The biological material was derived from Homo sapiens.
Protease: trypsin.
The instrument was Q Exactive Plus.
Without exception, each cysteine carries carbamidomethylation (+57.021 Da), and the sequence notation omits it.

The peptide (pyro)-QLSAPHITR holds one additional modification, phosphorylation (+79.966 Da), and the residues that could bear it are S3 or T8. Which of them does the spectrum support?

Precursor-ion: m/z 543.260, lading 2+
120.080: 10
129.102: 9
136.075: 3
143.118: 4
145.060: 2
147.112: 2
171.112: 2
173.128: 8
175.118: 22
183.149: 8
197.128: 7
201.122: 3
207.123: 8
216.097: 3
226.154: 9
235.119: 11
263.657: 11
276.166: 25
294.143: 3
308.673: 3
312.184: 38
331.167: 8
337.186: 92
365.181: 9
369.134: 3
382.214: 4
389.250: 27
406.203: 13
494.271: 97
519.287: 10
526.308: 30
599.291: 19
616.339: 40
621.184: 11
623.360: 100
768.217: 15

Putting the modification on S3 matches y5^2 at 312.184, y4 at 526.308 and y5 at 623.360; putting it on T8 does not. The peptide is (pyro)-QLS(ph)APHITR; the site is S3.

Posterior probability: 0.99
Explained peaks:
175.118	y1 +R
276.166	y2 +T
389.250	y3 +I
526.308	y4 +H
263.657	y4^2
623.360	y5 +P
312.184	y5^2
382.214	y7-H3PO4^2
294.143	b3-H3PO4
365.181	b4-H3PO4
599.291	b6-H3PO4
197.128	a2
494.271	precursor-H3PO4^2
207.123	int(PH-CO)
235.119	int(PH)